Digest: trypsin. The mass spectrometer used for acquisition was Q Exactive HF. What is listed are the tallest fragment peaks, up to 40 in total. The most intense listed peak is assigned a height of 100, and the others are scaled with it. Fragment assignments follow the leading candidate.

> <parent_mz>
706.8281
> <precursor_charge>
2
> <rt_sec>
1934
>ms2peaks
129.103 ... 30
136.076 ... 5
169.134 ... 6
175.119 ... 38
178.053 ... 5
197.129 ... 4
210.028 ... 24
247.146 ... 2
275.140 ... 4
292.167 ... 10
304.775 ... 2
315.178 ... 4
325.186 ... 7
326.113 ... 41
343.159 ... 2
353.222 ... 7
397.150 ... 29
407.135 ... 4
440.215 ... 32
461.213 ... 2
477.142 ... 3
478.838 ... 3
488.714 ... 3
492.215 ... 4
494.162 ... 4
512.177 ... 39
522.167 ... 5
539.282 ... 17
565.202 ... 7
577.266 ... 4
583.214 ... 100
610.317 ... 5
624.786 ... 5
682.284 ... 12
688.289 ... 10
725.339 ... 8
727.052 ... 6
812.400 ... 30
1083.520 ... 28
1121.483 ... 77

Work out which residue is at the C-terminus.
Arginine [R].

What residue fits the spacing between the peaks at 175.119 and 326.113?
Gap 150.994: cysteine (C) with trioxidation, residue mass 150.994.

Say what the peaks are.
136.08,Imm-Y
169.13,internal PV-CO
175.12,y1
197.13,internal PV
275.14,b2-NH3
292.17,b2
325.19,internal PVQ
326.11,y2
343.16,internal VQD
397.15,y3
440.22,internal PVQD
494.16,y4-H2O
512.18,y4
539.28,internal PVQDV
565.20,y5-H2O
583.21,y5
610.32,internal PVQDVA
682.28,y6
1121.48,y10

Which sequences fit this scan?
YKPVQDVADAC(triox)R, probability 90%

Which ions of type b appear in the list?
b2.

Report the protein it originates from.
H(+)-exporting diphosphatase (CHLRE_09g394436v5, A8J0B0), residues 419 to 430; number of other genes with the same peptide: 1.

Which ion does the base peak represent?
The peak at m/z 583.214 comes from y5, that is, the last 5 residues (ADACR), charge 1+.

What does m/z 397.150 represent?
m/z 397.150 is y3: the last 3 residues (ACR), charge 1+.